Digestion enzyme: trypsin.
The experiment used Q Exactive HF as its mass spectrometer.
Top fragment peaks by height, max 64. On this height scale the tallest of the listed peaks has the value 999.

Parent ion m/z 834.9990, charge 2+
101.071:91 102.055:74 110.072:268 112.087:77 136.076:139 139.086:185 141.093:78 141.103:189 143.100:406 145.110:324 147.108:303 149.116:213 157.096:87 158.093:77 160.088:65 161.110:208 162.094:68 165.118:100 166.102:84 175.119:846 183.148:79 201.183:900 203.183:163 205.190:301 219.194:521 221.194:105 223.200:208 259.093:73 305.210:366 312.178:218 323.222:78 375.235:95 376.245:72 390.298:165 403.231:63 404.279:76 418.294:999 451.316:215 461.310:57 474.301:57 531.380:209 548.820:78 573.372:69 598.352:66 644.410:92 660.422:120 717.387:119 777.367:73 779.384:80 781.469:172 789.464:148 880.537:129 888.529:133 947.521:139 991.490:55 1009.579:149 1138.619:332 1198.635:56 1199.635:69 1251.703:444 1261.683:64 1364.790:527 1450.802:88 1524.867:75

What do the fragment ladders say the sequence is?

The neutral mass calculated from the precursor m/z 834.9990 and charge 2+ is 1667.983 Da.

y ladder, starting at 19.018 for water plus a proton, read from the C-terminus:
y1 175.119: +156.101 = R
y3 375.235: +200.116 = possibly L/I + S, or T + V
y4 474.301: +99.066 = V
y5 573.372: +99.071 = V
y6 644.410: +71.038 = A
y7 781.469: +137.059 = H
y8 880.537: +99.068 = V
y9 1009.579: +129.042 = E
y10 1138.619: +129.040 = E
y11 1251.703: +113.084 = L/I
From: last y ion; to: whole peptide (MH+); difference: 417.29 = L/I with the terminal +304.21

b ladder, read from the N-terminal end, beginning with a proton (1.007):
b1 418.294: +417.287 = L/I with the terminal +304.21
b2 531.380: +113.086 = L/I
b3 660.422: +129.042 = E
b4 789.464: +129.042 = E
b5 888.529: +99.065 = V

The steps fix [+304.2054]-LLEEVHAVV{200.116}R, where a mass stands for residues that they leave open. Each L may be isoleucine.

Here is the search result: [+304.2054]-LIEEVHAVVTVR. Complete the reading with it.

TV accounts for the 200.116 gap (calc. 200.116).
Whole peptide: calculated 1667.988 Da, measured 1667.983.

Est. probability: 99%
Peak assignments:
102.055 → immonium E
110.072 → immonium H
112.087 → immonium R-NH3
158.093 → y1-NH3
175.119 → y1
305.210 → cleaved tag
375.235 → y3
390.298 → a1
418.294 → b1
474.301 → y4
531.380 → b2
548.820 → b7²⁺
573.372 → y5
598.352 → b8²⁺
644.410 → y6
660.422 → b3
781.469 → y7
789.464 → b4
880.537 → y8
888.529 → b5
1009.579 → y9
1138.619 → y10
1251.703 → y11